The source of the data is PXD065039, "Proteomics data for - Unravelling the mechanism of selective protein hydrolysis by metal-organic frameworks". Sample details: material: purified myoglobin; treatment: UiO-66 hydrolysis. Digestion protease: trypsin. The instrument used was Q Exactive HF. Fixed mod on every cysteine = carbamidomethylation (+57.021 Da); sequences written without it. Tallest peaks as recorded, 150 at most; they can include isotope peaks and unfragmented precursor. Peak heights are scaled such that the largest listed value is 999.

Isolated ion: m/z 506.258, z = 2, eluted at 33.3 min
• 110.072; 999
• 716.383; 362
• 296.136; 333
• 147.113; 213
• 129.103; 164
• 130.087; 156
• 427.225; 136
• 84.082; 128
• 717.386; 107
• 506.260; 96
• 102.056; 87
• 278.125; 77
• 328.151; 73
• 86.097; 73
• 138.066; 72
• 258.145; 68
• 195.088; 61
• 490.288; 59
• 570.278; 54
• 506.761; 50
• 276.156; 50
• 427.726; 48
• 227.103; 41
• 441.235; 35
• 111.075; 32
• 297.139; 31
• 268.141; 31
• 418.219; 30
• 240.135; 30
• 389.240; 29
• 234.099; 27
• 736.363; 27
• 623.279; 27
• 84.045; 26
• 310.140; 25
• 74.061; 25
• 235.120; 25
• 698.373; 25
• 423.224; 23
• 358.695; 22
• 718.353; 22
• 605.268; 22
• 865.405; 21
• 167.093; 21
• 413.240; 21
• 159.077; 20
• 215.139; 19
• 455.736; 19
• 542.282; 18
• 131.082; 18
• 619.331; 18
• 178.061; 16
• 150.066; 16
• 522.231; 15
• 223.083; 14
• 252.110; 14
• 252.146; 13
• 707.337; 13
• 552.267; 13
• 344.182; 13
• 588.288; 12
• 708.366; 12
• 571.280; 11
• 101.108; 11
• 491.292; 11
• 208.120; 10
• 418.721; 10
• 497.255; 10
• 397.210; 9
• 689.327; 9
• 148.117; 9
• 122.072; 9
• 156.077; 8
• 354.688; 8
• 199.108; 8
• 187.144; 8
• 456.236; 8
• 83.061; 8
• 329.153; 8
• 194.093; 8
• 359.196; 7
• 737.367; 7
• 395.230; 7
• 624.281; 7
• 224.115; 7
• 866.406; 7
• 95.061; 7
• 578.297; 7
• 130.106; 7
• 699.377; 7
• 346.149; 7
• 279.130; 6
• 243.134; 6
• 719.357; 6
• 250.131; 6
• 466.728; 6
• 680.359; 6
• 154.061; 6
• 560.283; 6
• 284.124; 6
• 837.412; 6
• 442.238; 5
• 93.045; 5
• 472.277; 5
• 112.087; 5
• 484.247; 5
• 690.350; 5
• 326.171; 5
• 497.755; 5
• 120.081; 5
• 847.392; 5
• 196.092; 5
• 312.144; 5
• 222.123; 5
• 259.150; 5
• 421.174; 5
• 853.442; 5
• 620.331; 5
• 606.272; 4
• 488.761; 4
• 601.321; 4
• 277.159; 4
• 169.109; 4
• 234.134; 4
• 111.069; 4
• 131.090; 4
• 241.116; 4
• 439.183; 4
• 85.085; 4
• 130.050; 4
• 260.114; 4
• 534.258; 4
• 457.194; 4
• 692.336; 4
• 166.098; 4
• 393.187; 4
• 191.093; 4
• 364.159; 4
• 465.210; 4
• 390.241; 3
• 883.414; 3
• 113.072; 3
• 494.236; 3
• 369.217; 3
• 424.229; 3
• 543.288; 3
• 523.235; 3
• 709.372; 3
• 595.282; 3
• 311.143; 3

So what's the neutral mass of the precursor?
Taking the proton mass 1.00728 off the m/z and then multiplying by 2 gives 1010.501 Da.

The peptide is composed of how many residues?
Peptide length = 9 residues.

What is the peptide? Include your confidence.
TGHPETLEK [high, 99%]

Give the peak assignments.
74.061	a1
84.045	imm E-H2O
84.082	imm K-NH3
85.085	imm K-NH3 M+1
86.097	imm L/I
101.108	imm K
102.056	imm E
110.072	imm H
111.075	imm H M+1
129.103	y1-H2O
130.087	y1-NH3
130.106	y1-H2O M+1
131.082	a2
131.090	y1-NH3 M+1
147.113	y1
148.117	y1 M+1
159.077	b2
167.093	int GH-CO
187.144	int TL-CO
195.088	int GH
196.092	int GH M+1
199.108	int PE-CO
215.139	int TL
227.103	int PE
235.120	int HP
243.134	int LE
258.145	y2-H2O
259.150	y2-H2O M+1
268.141	a3
276.156	y2
277.159	y2 M+1
278.125	b3-H2O
279.130	b3-H2O M+1
296.136	b3
297.139	b3 M+1
310.140	int PET-H2O
311.143	int PET-H2O M+1
312.144	b6^2
326.171	int ETL-H2O
328.151	int PET
329.153	int PET M+1
344.182	int ETL
358.695	y6^2
359.196	y6^2 M+1
389.240	y3
390.241	y3 M+1
393.187	b4
418.219	y7-H2O^2
418.721	y7-H2O^2 M+1
427.225	y7^2
427.726	y7^2 M+1
441.235	int PETL
442.238	int PETL M+1
455.736	y8^2
456.236	y8^2 M+1
465.210	int HPET
472.277	y4-H2O
490.288	y4
491.292	y4 M+1
494.236	a5
497.255	p-H2O^2
497.755	p-H2O^2 M+1
506.260	p^2
506.761	p^2 M+1
522.231	b5
523.235	b5 M+1
570.278	int PETLE
571.280	int PETLE M+1
595.282	a6
601.321	y5-H2O
605.268	b6-H2O
606.272	b6-H2O M+1
619.331	y5
620.331	y5 M+1
623.279	b6
624.281	b6 M+1
698.373	y6-H2O
699.377	y6-H2O M+1
708.366	a7
709.372	a7 M+1
716.383	y6
717.386	y6 M+1
718.353	b7-H2O
719.357	b7-H2O M+1
736.363	b7
737.367	b7 M+1
837.412	a8
847.392	b8-H2O
853.442	y7
865.405	b8
866.406	b8 M+1

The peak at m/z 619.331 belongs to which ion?
m/z 619.331: y5, the last 5 residues (ETLEK), charge 1+.

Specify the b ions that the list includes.
b2, b3, b4, b5, b6, b7 and b8.